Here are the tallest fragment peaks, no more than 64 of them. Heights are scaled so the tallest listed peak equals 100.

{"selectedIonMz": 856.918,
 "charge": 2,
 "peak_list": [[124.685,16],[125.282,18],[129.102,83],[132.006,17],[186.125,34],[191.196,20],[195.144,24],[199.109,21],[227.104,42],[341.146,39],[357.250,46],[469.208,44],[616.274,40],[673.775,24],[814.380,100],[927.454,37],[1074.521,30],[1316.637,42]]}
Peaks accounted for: y7 (814.380), y8 (927.454), y9 (1074.521), y11 (1316.637), PEN internal (341.146), PENQF internal (616.274)
Peptide call: GLPENQFIFNDAGKY
Estimated confidence: probable
Modifications: none
Share of listed intensity explained: 43%
Cleavages seen: 4 of 14
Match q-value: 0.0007
Protein match: Regucalcin (LOC113499627, A0A7E5W6V7)
Residues: 320-334
Observed mass: 1711.821 Da

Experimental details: Species listed for the study: Spodoptera frugiperda and Trichoplusia ni. Sample details: strain: High Five; material: cells; extract: tryptic peptides, high pH reversed-phase prefractionated; method: MaxQuant Andromeda peak list, HCD FTMS. Proteolysis: trypsin. Fragments with a clear isotope pattern were recalculated as singly charged ions.